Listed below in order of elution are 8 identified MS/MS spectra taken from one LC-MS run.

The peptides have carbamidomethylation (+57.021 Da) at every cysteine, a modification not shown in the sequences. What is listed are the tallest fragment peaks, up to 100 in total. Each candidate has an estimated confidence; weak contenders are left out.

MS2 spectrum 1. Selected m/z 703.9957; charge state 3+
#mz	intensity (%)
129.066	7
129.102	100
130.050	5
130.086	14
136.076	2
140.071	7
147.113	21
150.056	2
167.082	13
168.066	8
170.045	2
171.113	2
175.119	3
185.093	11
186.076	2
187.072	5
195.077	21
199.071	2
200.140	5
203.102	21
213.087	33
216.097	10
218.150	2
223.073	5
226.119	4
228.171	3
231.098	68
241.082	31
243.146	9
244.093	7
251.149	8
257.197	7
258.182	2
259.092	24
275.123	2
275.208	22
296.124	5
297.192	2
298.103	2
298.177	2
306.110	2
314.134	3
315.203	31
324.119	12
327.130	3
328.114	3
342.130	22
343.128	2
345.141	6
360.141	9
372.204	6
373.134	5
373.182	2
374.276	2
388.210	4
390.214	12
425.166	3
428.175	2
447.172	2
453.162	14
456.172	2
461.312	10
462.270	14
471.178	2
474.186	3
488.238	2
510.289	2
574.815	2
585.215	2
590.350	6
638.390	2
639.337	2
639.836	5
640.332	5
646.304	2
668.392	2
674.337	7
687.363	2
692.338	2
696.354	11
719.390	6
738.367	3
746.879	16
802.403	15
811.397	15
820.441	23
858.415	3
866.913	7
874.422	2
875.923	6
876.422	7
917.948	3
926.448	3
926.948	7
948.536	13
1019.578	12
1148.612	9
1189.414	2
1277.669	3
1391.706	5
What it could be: {"EETEETNEEAKTEESVKK": "99%"}
Modified residues: none | Elemental formula: C85H140N22O40 | Error: +2.6 ppm | Bond coverage: 16 of 17 | Protein: Lipoprotein (TDE_0065, Q73RM3) | Organism: Treponema denticola
Peak labels: 129.10 (y1-H2O); 231.10 (a2); 315.20 (int. SVK); 241.08 (b2-H2O); 259.09 (b2); 820.44 (y7); 275.21 (y2); 342.13 (b3-H2O); 147.11 (y1); 746.88 (y13²⁺); 802.40 (y14-H2O²⁺); 811.40 (y14²⁺); 130.09 (y1-NH3); 948.54 (y8); 1019.58 (y9); 696.35 (y12²⁺); 216.10 (int. TN); 461.31 (y4); 1148.61 (y10); 360.14 (b3); 876.42 (y15²⁺ M+1); 866.91 (y15-H2O²⁺); 257.20 (y2-H2O); 244.09 (int. NE); 590.35 (y5); 719.39 (y6); 345.14 (int. ETN); 875.92 (y15²⁺); 200.14 (int. AK); 1391.71 (y12); 373.13 (int. NEE); 327.13 (int. ETN-H2O); 1277.67 (y11); 926.45 (y16²⁺); 474.19 (int. EETN); 228.17 (int. VK); 738.37 (y13-NH3²⁺); 510.29 (y9²⁺); 574.82 (y10²⁺); 639.34 (y11²⁺); 297.19 (int. SVK-H2O); 447.17 (int. TEES); 471.18 (b4-H2O); 374.28 (y3); 488.24 (int. KTEE); 258.18 (y2-NH3)

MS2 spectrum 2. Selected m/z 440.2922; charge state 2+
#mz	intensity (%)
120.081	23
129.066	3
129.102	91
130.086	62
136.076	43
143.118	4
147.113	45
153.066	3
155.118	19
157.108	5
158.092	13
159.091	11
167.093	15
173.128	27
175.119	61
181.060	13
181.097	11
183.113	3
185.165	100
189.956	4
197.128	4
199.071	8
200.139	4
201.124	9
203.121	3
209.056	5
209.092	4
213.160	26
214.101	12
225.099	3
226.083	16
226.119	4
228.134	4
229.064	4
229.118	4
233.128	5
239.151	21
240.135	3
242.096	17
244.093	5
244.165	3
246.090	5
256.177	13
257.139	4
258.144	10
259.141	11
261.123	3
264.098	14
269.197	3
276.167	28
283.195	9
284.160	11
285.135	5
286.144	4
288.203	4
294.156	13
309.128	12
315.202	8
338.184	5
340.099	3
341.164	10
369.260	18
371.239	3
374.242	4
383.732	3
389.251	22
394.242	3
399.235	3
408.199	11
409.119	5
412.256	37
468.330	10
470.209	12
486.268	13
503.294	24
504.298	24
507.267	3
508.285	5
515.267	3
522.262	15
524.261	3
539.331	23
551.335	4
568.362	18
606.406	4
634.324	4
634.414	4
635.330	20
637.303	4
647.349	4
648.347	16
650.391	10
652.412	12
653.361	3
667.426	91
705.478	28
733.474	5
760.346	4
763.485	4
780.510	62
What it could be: {"VLVRPPAK": "99%"}
Modified residues: none | Elemental formula: C41H74N12O9 | Error: -0.4 ppm | Bond coverage: 6 of 7 | Protein: CRISPR-associated protein Cas2 (TDE_2047, Q73L19) | Organism: Treponema denticola
Peak labels: 185.17 (a2); 667.43 (y6); 129.10 (y1-H2O); 130.09 (y1-NH3); 780.51 (y7); 147.11 (y1); 412.26 (y4); 705.48 (a7); 276.17 (y5-NH3²⁺); 213.16 (b2); 568.36 (y5); 369.26 (int. LVR); 468.33 (b4); 201.12 (y2-NH3); 283.20 (b5²⁺); 315.20 (y3); 733.47 (b7); 763.49 (y7-NH3); 200.14 (y2-H2O); 551.34 (y5-NH3)

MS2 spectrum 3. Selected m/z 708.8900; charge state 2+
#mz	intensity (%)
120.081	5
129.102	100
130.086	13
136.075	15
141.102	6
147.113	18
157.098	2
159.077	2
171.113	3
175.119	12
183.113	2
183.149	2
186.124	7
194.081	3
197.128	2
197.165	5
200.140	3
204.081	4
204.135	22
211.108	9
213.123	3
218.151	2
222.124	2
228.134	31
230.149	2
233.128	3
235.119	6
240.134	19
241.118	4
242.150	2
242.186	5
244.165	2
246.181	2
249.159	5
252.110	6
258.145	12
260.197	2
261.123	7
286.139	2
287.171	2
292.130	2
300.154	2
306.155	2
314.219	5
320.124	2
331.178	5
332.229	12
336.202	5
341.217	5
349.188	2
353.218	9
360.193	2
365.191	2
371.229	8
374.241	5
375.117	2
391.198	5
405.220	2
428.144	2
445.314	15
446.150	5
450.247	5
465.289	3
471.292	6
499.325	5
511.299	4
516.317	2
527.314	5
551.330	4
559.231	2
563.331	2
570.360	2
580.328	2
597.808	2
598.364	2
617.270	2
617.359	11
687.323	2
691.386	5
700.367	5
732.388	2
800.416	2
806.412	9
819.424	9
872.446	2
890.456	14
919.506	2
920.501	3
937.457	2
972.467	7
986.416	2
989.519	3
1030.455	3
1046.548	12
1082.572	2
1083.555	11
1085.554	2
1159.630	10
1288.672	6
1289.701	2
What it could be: {"KELGVASDGDLKGK": "99%"}
Modified residues: none | Elemental formula: C60H105N17O22 | Error: +2.4 ppm | Bond coverage: 12 of 13 | Protein: Urocanate hydratase (hutU, Q73JG9) | Organism: Treponema denticola
Peak labels: 129.10 (y1-H2O); 228.13 (int. GVA); 204.14 (y2); 240.13 (b2-H2O); 147.11 (y1); 445.31 (y4); 890.46 (y9); 130.09 (y1-NH3); 332.23 (y3); 1046.55 (y11); 258.15 (b2); 617.36 (y6); 1159.63 (y12); 353.22 (b3-H2O); 819.42 (y8); 371.23 (b3); 972.47 (b10); 186.12 (y2-H2O); 1288.67 (y13); 341.22 (int. LGVA); 700.37 (prec-NH3²⁺); 314.22 (y3-H2O); 499.33 (a5); 527.31 (b5); 241.12 (b2-NH3); 989.52 (y10); 375.12 (int. SDGD); 800.42 (b8); 286.14 (int. GDL); 1085.55 (b11); 300.15 (int. ELG); 230.15 (a2); 872.45 (y9-H2O); 580.33 (y12²⁺); 732.39 (y7); 598.36 (b6); 570.36 (a6)

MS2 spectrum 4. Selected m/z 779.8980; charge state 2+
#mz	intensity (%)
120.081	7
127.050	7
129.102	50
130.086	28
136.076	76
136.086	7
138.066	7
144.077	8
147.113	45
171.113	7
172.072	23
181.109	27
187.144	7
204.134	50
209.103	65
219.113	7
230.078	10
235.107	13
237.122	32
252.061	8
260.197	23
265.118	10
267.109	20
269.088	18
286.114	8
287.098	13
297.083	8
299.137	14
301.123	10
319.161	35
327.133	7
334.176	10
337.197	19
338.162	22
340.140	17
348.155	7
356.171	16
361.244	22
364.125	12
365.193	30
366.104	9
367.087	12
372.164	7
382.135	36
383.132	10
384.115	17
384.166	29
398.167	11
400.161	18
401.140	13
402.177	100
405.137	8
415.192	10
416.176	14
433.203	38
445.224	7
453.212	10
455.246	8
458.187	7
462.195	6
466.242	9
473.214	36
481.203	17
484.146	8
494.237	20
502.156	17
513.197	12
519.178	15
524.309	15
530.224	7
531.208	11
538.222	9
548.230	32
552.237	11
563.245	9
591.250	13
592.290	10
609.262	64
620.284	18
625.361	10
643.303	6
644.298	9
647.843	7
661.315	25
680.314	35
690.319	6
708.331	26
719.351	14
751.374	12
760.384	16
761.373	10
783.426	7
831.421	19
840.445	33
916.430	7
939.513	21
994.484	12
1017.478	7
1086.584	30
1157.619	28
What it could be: {"TYHAFVGGTTYTLK": "99%"}
Modified residues: none | Elemental formula: C73H107N17O21 | Error: -0.8 ppm | Bond coverage: 11 of 13 | Protein: Peptide ABC transporter, peptide-binding protein OppA (oppA, Q73NT1) | Organism: Treponema denticola
Peak labels: 402.18 (b3); 136.08 (imm(Y)); 129.10 (y1-H2O); 147.11 (y1); 473.21 (b4); 840.45 (y8); 237.12 (a2); 1086.58 (y10); 384.17 (b3-H2O); 1157.62 (y11); 130.09 (y1-NH3); 260.20 (y2); 361.24 (y3); 939.51 (y9); 620.28 (b5); 356.17 (int. HAF); 524.31 (y4); 719.35 (b6); 625.36 (y5); 265.12 (b2); 592.29 (a5); 120.08 (imm(F)); 372.16 (int. YHA); 1017.48 (b10-H2O); 783.43 (y7); 916.43 (b9-H2O); 647.84 (y12²⁺)

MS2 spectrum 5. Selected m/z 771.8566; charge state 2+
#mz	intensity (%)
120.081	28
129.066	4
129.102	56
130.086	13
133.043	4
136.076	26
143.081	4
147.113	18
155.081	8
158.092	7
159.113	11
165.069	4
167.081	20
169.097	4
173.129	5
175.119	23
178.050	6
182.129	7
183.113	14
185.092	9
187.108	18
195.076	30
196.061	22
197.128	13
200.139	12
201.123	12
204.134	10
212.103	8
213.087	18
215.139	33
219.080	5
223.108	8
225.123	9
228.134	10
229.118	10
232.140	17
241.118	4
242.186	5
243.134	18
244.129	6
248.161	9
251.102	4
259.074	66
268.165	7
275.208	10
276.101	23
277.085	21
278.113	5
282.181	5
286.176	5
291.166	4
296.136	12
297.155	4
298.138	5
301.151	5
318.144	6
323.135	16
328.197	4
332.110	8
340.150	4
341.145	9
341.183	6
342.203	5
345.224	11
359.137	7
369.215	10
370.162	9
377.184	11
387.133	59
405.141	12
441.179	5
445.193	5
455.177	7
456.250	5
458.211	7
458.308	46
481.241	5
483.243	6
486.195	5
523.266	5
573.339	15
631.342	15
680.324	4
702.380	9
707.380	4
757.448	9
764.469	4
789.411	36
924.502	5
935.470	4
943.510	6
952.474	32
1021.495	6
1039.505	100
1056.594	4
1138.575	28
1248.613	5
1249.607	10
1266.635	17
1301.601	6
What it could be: {"EM(+15.99)QVSYSEDLLGR": "99%"}
Modified residues: oxidation on M2 | Elemental formula: C64H103N17O25S | Error: -2.9 ppm | Bond coverage: 11 of 12 | Protein: V-type ATP synthase beta chain (atpB, Q73M29) | Organism: Treponema denticola
Peak labels: 1039.51 (y9); 259.07 (b2-H2O); 387.13 (b3-H2O); 458.31 (y4); 789.41 (y7); 952.47 (y8); 1138.58 (y10); 136.08 (imm(Y)); 276.10 (int. M(+15.99)Q); 175.12 (y1); 277.09 (b2); 187.11 (int. VS); 213.09 (b2-CH4SO); 1266.64 (y11); 232.14 (y2); 573.34 (y5); 201.12 (int. DL-CO); 405.14 (b3); 200.14 (int. QV-CO); 345.22 (y3); 159.11 (int. VS-CO); 229.12 (int. DL); 1249.61 (y11-NH3); 228.13 (int. QV); 341.15 (b3-CH4SO); 702.38 (y6); 332.11 (int. SED); 223.11 (int. SY-CO); 158.09 (y1-NH3); 1021.50 (y9-H2O); 445.19 (int. SEDL); 1248.61 (y11-H2O); 342.20 (int. DLL); 328.20 (y3-NH3); 251.10 (int. SY); 169.10 (int. VS-H2O)

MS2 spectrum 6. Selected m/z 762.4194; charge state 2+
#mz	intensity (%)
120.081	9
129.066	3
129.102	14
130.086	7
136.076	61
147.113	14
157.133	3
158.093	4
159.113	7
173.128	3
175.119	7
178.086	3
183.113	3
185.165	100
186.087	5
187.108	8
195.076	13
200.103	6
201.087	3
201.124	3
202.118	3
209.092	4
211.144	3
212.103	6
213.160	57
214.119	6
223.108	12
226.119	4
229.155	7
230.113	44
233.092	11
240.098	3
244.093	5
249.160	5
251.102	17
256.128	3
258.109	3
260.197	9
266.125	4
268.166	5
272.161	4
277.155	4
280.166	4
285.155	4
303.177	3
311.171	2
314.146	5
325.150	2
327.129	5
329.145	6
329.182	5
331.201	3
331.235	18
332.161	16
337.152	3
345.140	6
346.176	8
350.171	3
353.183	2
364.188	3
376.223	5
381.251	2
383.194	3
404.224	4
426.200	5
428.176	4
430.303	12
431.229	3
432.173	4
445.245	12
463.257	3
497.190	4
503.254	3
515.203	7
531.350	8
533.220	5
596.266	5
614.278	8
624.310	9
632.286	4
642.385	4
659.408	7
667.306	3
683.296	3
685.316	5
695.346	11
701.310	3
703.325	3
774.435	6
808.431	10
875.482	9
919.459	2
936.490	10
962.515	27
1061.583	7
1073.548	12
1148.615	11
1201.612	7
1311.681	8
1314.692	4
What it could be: {"VIYSVSTDQTVALK": "99%"}
Modified residues: none | Elemental formula: C68H114N16O23 | Error: -0.0 ppm | Bond coverage: 12 of 13 | Protein: Lipoprotein, putative (TDE_1072, Q73NT0) | Organism: Treponema denticola
Peak labels: 185.17 (a2); 136.08 (imm(Y)); 213.16 (b2); 962.52 (y9); 331.24 (y3); 251.10 (int. YS); 332.16 (int. YSV-H2O); 147.11 (y1); 129.10 (y1-H2O); 445.25 (b4-H2O); 223.11 (int. YS-CO); 430.30 (y4); 1148.62 (y11); 233.09 (int. YS-H2O); 875.48 (y8); 260.20 (y2); 531.35 (y5); 346.18 (int. IYS-H2O); 187.11 (int. SV); 1311.68 (y12); 1061.58 (y10); 659.41 (y6); 130.09 (y1-NH3); 159.11 (int. SV-CO); 774.44 (y7); 345.14 (int. TDQ); 249.16 (int. IY-CO); 376.22 (b3); 327.13 (int. TDQ-H2O); 244.09 (int. DQ); 277.16 (int. IY); 272.16 (int. TVA); 432.17 (int. STDQ); 642.39 (y6-NH3); 173.13 (int. TV-CO); 463.26 (b4); 201.12 (int. TV); 183.11 (int. TV-H2O); 350.17 (int. YSV); 364.19 (int. IYS)
Probably mixed in: TQVNAQAEQLQHQLAGYTQR, 3+, precursor 762.05. Ions: 175.12 (y1); 230.11 (b2); 303.18 (y2); 329.18 (b3); 404.22 (y3); 624.31 (y5); 695.35 (y6); 808.43 (y7); 936.49 (y8); 1073.55 (y9); 1201.61 (y10); 1314.69 (y11)

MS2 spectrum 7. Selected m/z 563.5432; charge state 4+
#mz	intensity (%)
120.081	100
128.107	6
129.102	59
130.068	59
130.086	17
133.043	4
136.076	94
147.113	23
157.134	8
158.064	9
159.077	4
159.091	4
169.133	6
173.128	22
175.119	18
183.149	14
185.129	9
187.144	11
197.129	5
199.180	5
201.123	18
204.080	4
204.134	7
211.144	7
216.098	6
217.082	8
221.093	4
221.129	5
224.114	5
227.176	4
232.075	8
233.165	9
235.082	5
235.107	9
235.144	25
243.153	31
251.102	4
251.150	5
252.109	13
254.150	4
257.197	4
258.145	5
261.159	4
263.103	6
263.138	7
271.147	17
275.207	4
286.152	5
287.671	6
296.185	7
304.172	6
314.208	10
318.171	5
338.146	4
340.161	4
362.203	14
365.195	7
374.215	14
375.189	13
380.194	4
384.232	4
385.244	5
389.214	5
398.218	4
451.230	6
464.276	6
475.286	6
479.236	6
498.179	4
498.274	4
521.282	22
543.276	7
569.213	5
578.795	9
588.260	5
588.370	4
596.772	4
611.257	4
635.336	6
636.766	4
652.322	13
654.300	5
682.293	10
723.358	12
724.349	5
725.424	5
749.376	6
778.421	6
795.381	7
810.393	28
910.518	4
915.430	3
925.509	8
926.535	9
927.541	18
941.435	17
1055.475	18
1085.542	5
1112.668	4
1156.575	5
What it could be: {"KKNTFTDFIACAEHLISQK": "99%"}
Modified residues: only the fixed ones | Elemental formula: C100H159N27O30S | Error: -1.3 ppm | Bond coverage: 10 of 18 | Protein: Protease II (ptrB, Q73KS7) | Organism: Treponema denticola
Peak labels: 120.08 (imm(F)); 129.10 (b2²⁺); 147.11 (y1); 130.09 (y1-NH3); 362.20 (y3); 314.21 (int. LIS); 578.80 (y10²⁺); 925.51 (y8); 543.28 (y9²⁺); 451.23 (int. AEHL); 475.29 (y4); 635.34 (y11²⁺); 1085.54 (y9); 725.42 (y6); 258.15 (y2-NH3); 1156.58 (y10); 380.19 (int. EHL); 588.37 (y5); 498.18 (int. CAEH); 338.15 (int. AEH); 257.20 (b2); 133.04 (imm(C(cam)))

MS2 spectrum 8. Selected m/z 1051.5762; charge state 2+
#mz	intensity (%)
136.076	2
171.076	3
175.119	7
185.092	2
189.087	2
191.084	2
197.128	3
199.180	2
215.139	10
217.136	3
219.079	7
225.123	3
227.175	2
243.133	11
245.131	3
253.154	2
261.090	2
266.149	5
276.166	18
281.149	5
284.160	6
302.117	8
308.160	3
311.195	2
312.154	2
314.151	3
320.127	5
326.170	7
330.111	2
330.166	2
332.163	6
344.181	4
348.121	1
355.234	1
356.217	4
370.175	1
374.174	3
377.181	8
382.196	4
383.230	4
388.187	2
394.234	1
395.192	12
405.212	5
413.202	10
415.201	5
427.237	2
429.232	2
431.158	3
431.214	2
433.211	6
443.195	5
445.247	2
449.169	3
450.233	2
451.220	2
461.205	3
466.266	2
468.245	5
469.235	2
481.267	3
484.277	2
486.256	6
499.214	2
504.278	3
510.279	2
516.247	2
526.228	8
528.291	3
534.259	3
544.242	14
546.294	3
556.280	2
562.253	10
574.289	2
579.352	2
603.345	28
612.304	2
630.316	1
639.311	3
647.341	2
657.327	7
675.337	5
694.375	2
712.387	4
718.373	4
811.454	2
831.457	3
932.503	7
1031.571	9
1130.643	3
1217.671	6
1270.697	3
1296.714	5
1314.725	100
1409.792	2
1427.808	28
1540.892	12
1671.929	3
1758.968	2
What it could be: {"ELTSMILPSVVTLDVVETR": "99%"}
Modified residues: none | Elemental formula: C92H160N22O31S | Error: +1.8 ppm | Bond coverage: 17 of 18 | Protein: Trypsin domain/PDZ domain protein (TDE_2300, Q73KB9) | Organism: Treponema denticola
Peak labels: 1314.73 (y12); 1427.81 (y13); 603.35 (y5); 276.17 (y2); 544.24 (b5-H2O); 1540.89 (y14); 243.13 (b2); 413.20 (b4-H2O); 215.14 (a2); 562.25 (b5); 1031.57 (y9); 302.12 (int. TSM-H2O); 326.17 (b3-H2O); 219.08 (int. SM); 932.50 (y8); 657.33 (b6-H2O); 175.12 (y1); 284.16 (int. PSV); 332.16 (int. SMI); 433.21 (int. LTSM); 1217.67 (y11); 320.13 (int. TSM); 675.34 (b6); 405.21 (y3); 266.15 (int. PSV-H2O); 1296.71 (y12-H2O); 718.37 (y6); 344.18 (b3); 383.23 (int. PSVV); 504.28 (y4); 225.12 (b2-H2O); 314.15 (int. SMI-H2O); 1130.64 (y10); 171.08 (int. TS-H2O); 1671.93 (y15); 245.13 (int. MI); 831.46 (y7); 217.14 (int. MI-CO); 534.26 (a5); 431.21 (b4); 185.09 (int. PS); 227.18 (int. IL); 429.23 (int. VTLD); 1409.79 (y13-H2O); 1758.97 (y16); 199.18 (int. IL-CO); 191.08 (int. SM-CO); 647.34 (a6); 189.09 (int. TS); 330.17 (int. TLD); 312.15 (int. TLD-H2O); 445.25 (int. SMIL); 484.28 (int. PSVVT)

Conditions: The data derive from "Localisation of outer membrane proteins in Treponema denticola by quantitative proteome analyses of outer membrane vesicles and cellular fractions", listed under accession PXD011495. Organism of origin: Treponema denticola ATCC 35405. Conditions of this sample: strain: ATCC 35405. Protease for the digest: trypsin. For these measurements the instrument was Q Exactive.